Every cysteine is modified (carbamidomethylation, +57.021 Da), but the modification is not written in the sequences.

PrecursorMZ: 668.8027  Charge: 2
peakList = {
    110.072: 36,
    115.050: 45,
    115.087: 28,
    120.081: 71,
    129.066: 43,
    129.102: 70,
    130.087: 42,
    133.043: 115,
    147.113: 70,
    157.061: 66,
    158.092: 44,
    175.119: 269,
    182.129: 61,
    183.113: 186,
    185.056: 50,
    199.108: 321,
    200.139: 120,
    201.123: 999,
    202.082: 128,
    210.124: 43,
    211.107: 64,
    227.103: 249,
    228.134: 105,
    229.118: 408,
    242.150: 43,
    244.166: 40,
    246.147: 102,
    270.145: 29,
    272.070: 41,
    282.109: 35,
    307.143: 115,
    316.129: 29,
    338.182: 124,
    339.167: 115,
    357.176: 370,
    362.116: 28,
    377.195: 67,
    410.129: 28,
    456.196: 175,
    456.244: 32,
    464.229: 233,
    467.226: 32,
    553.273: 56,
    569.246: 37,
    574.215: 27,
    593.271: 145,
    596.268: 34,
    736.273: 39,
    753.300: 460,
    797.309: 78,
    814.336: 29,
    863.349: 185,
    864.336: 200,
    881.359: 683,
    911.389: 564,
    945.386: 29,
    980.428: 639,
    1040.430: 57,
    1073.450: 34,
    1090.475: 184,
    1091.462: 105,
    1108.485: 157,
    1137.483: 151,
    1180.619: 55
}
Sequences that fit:
  DLQVQCESMAR | 99%
Modifications: only the fixed ones; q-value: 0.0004
Explained peaks: {"imm(C(cam))": 133.043, "y1-NH3+": 158.092, "y1+": 175.119, "int QV-CO": 200.139, "a2+": 201.123, "b2-H2O+": 211.107, "int QV": 228.134, "b2+": 229.118, "int LQ": 242.150, "b3-H2O+": 339.167, "b3+": 357.176, "y3+": 377.195, "b4+": 456.244, "y4+": 464.229, "y5+": 593.271, "y6-NH3+": 736.273, "y6+": 753.300, "y7-H2O+": 863.349, "y7-NH3+": 864.336, "y7+": 881.359, "y8+": 980.428, "y9-H2O+": 1090.475, "y9+": 1108.485}

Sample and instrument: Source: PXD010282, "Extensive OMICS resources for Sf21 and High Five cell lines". The study's record names Spodoptera frugiperda and Trichoplusia ni. Experimental condition: strain: Sf21; material: cells; extract: tryptic peptides, high pH reversed-phase prefractionated; method: MaxQuant Andromeda peak list, HCD FTMS. Cleavage enzyme: trypsin. Fragment peaks have been charge-reduced to 1+ wherever their charge could be determined.